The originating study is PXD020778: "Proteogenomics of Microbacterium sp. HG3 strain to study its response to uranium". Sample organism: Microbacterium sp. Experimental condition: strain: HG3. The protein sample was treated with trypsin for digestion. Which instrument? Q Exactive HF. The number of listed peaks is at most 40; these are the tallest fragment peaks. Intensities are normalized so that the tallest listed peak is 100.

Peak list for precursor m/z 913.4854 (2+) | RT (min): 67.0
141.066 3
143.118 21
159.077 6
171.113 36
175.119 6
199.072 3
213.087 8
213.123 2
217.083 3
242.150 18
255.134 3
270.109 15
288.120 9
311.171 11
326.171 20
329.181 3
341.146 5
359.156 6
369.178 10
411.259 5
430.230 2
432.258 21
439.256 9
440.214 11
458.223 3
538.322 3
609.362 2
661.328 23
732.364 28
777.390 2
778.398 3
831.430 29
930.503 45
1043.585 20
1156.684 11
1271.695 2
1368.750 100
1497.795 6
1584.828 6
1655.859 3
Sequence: AVASEPDLIVVAGGDGTVR, 0.99
Theoretical neutral mass: 1824.9581 Da | Explained intensity: 91% | Bond coverage: 12 of 18 | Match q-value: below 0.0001 | Neutral mass: 1824.956 Da | Stretches of unproven order: A1-V2, D7-L8, G13-D15, G16-V18
Peaks accounted for:
141.066 3 int AS-H2O
143.118 21 a2
159.077 6 int AS
171.113 36 b2
175.119 6 y1
199.072 3 int SE-H2O
213.087 8 int PD
213.123 2 unassigned
217.083 3 int SE
242.150 18 b3
255.134 3 unassigned
270.109 15 int ASE-H2O
288.120 9 int ASE
311.171 11 b4-H2O
326.171 20 int PDL
329.181 3 b4
341.146 5 unassigned
359.156 6 unassigned
369.178 10 unassigned
411.259 5 unassigned
430.230 2 a5
432.258 21 y4
439.256 9 int PDLI
440.214 11 b5-H2O
458.223 3 b5
538.322 3 int PDLIV
609.362 2 unassigned
661.328 23 y7
732.364 28 y8
777.390 2 unassigned
778.398 3 unassigned
831.430 29 y9
930.503 45 y10
1043.585 20 y11
1156.684 11 unassigned
1271.695 2 y13
1368.750 100 y14
1497.795 6 y15
1584.828 6 y16
1655.859 3 y17